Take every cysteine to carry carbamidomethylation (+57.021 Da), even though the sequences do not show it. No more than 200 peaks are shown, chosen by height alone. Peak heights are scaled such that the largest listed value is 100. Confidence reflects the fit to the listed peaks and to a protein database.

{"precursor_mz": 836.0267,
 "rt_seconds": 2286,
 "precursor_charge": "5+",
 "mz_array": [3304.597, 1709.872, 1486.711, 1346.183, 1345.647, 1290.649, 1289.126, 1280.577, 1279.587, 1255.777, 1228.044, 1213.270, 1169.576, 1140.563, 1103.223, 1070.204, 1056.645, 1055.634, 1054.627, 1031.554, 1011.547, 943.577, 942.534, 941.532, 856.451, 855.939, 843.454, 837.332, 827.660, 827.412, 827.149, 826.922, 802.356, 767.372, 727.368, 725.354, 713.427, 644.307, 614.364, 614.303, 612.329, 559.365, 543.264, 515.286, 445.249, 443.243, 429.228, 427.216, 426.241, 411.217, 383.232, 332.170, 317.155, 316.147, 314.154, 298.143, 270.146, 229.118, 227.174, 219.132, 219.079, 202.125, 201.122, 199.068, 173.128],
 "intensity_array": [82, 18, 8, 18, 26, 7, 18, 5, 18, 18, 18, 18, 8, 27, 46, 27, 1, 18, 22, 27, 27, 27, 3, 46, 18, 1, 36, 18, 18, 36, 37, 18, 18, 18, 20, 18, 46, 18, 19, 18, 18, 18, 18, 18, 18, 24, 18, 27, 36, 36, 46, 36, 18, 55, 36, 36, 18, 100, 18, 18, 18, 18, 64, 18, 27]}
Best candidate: VESILMSLPATASWLYDHHPEEGTEEAKLVEVLQTPR
Assignment confidence: tentative
Neutral mass: 4175.097 Da
Labelled peaks: 201.122 = a2, 202.125 = a2 iso1, 229.118 = b2, 270.146 = internal PAT, 298.143 = b3-H2O, 316.147 = b3, 411.217 = b4-H2O, 429.228 = b4, 445.249 = internal SILM, 614.364 = y5, 713.427 = y6, 941.532 = y8, 942.534 = y8 iso1, 1054.627 = y9, 1055.634 = y9 iso1, 1056.645 = y9 iso2, 1289.126 = y22++, 1345.647 = y23++

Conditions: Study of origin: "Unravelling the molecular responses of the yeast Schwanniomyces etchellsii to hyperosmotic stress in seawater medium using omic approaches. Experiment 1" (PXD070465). Proteins were subjected to digestion with trypsin. Mass spectrometer: TripleTOF 6600+.